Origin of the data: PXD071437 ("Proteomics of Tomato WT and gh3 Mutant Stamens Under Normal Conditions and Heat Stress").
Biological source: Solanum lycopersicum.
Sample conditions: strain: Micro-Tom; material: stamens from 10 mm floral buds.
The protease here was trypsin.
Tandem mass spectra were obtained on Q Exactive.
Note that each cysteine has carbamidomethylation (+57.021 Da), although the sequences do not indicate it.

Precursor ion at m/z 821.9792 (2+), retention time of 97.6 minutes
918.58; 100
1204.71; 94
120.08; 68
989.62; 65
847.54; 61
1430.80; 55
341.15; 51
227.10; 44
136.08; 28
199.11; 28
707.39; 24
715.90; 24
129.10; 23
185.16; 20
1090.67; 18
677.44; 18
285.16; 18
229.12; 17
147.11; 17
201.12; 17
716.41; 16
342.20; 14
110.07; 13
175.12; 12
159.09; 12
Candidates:
#1 VLPENTAAGLYILLR: 99%
PTMs: none; Formula: C76H127N19O21; Matched intensity: 75%; Bond coverage: 8 of 14; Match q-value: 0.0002; Organism: Solanum lycopersicum; Precursor neutral mass: 1641.944 Da; Residues whose order the peaks leave open: V1-L2, P3-E4, G9-L10, Y11-L14
What each peak is:
- 136.08: Y immonium
- 175.12: y1
- 185.16: a2
- 199.11: int. PE-28
- 227.10: int. PE
- 341.15: int. PEN
- 677.44: y5
- 707.39: y13-17^2
- 715.90: y13^2
- 847.54: y7
- 918.58: y8
- 989.62: y9
- 1090.67: y10
- 1204.71: y11
- 1430.80: y13